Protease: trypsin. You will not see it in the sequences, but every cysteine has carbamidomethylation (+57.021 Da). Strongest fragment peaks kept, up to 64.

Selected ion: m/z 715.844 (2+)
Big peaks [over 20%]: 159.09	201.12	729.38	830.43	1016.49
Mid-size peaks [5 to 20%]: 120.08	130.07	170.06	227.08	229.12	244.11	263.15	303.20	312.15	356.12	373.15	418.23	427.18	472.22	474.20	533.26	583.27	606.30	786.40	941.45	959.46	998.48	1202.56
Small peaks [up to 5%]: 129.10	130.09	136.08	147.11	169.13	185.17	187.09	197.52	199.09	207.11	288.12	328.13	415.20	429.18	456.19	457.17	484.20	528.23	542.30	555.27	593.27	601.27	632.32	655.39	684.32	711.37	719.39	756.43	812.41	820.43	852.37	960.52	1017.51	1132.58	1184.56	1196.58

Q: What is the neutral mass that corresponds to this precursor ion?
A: Take the m/z, subtract 1.00728, multiply what remains by 2, and you get 1429.673 Da.

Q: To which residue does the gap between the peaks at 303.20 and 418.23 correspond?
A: Difference 115.03, in line with aspartate (D) (residue mass 115.03).

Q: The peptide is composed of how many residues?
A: 13 residues long.

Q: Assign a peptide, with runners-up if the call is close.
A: DIWGETPVDDGVK (confident, 99%)

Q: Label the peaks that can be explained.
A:
* 147.11 = y1
* 303.20 = y3
* 418.23 = y4
* 533.26 = y5
* 632.32 = y6
* 729.38 = y7
* 830.43 = y8
* 959.46 = y9
* 1016.49 = y10
* 1202.56 = y11
* 229.12 = b2
* 415.20 = b3
* 472.22 = b4
* 601.27 = b5
* 129.10 = y1-H2O
* 130.09 = y1-NH3
* 711.37 = y7-H2O
* 812.41 = y8-H2O
* 941.45 = y9-H2O
* 998.48 = y10-H2O
* 1184.56 = y11-H2O
* 593.27 = y11-NH3²⁺
* 201.12 = a2
* 244.11 = internal WG
* 288.12 = internal GET
* 312.15 = internal PVD
* 373.15 = internal WGE
* 427.18 = internal PVDD
* 474.20 = internal WGET
* 484.20 = internal PVDDG
* 583.27 = internal PVDDGV
* 159.09 = imm(W)

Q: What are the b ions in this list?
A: b2, b3, b4 and b5.

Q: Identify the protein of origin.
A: Uncharacterized protein (SMACR_04238, A0A8S8ZR18), residues 185 to 197.

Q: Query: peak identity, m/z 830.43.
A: The peak at m/z 830.43 is assigned to y8, which represents the last 8 residues (TPVDDGVK), charge 1+.